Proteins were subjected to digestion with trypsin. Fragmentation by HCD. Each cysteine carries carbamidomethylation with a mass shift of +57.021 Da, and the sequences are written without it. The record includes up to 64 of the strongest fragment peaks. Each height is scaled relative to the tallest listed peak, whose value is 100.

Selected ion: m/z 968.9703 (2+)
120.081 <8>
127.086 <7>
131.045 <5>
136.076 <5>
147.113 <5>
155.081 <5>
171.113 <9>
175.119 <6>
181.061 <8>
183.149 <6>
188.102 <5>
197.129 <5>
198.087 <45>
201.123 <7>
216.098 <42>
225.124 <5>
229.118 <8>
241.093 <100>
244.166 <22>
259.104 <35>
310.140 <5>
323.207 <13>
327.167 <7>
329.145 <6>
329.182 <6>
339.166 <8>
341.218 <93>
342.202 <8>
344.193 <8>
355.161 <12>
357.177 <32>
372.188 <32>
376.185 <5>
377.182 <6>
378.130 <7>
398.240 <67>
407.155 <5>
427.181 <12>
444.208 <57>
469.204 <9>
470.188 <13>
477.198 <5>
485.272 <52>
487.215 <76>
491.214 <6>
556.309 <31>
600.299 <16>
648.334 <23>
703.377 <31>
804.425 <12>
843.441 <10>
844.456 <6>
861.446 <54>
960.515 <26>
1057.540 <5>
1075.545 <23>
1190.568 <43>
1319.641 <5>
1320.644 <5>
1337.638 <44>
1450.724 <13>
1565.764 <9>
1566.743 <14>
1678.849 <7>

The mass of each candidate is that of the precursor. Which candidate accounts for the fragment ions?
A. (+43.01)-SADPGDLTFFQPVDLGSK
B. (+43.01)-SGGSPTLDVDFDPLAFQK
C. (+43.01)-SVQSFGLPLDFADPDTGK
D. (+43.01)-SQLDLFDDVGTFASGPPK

Answer: D, (+43.01)-SQLDLFDDVGTFASGPPK. b and y ion matches: 3 for A, 2 for B, 2 for C and 19 for D.

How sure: 99%
Fragment matches: {"b_2-H2O": 241.093, "y_3": 341.218, "b_4": 487.215, "y_4": 398.240, "y_9": 861.446, "y_5": 485.272, "int(ASG-H2O)": 198.087, "y_13": 1337.638, "y_12": 1190.568, "int(ASG)": 216.098, "b_2": 259.104, "b_3": 372.188, "int(QLD)": 357.177, "y_7": 703.377, "y_6": 556.309, "y_10": 960.515, "y_11": 1075.545, "y_2": 244.166, "b_5": 600.299, "y_3-H2O": 323.207, "b_4-NH3": 470.188, "y_14": 1450.724, "y_8": 804.425, "b_3-NH3": 355.161, "y_9-H2O": 843.441, "b_4-H2O": 469.204, "int(LD)": 229.118, "int(SGPP)": 339.166, "immonium F": 120.081, "int(LDL)": 342.202, "a_3": 344.193, "int(FDD)": 378.130, "int(GP-CO)": 127.086, "int(LD-CO)": 201.123, "int(DLFD)": 491.214, "int(GTFA)": 377.182, "int(GP)": 155.081, "y_1": 147.113, "y_11-H2O": 1057.540, "b_1": 131.045, "int(DLF)": 376.185, "int(FDDV)": 477.198}